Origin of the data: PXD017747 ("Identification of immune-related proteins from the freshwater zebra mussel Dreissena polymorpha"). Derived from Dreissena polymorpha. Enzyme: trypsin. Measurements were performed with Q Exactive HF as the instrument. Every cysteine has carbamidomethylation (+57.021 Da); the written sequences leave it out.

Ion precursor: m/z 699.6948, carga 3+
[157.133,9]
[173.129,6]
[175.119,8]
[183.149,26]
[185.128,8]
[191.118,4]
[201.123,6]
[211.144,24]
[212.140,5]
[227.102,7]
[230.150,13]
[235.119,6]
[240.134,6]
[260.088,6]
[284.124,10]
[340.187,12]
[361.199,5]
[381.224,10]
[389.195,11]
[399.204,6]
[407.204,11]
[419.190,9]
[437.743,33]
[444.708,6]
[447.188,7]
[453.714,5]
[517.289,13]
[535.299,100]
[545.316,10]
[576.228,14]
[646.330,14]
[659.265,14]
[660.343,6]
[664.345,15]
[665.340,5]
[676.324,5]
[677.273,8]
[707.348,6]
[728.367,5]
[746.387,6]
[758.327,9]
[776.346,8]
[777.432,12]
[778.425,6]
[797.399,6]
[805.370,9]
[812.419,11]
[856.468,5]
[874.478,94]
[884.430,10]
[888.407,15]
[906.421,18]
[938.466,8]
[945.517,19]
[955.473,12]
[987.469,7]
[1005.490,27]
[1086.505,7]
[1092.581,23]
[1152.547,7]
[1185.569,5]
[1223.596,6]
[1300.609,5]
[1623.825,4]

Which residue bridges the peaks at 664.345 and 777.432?
Delta = 113.087; match: leucine or isoleucine (L/I) (residue mass 113.084).

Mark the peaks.
- 535.299: y5
- 874.478: y8
- 437.743: y8^2
- 1005.490: b9
- 183.149: PL-CO internal
- 211.144: PL internal
- 1092.581: y10
- 945.517: y9
- 906.421: b8
- 888.407: b8-H2O
- 664.345: y6
- 646.330: y6-H2O
- 576.228: PEGYE internal
- 230.150: b2
- 777.432: y7
- 340.187: PLE internal
- 389.195: PGPH internal
- 812.419: y15-H2O^2
- 381.224: y3
- 284.124: PEG internal
- 805.370: b7
- 677.273: PEGYET internal
- 227.102: PE internal
- 987.469: b9-H2O
- 1152.547: b10
- 447.188: PEGY internal
- 1223.596: b11
- 173.129: TV-CO internal
- 444.708: b8-H2O^2
- 235.119: PH internal
- 201.123: TV internal
- 856.468: y8-H2O
- 676.324: b6
- 212.140: b2-H2O
- 453.714: b8^2
- 1623.825: y15-H2O
- 191.118: y3^2

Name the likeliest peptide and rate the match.
TKPEGYETVFAPLEPGPHK
Assignment confidence: confident, 99%
Could also be: n/a

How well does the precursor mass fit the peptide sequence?
A theoretical m/z of 699.6932 puts the error at +2.2 ppm.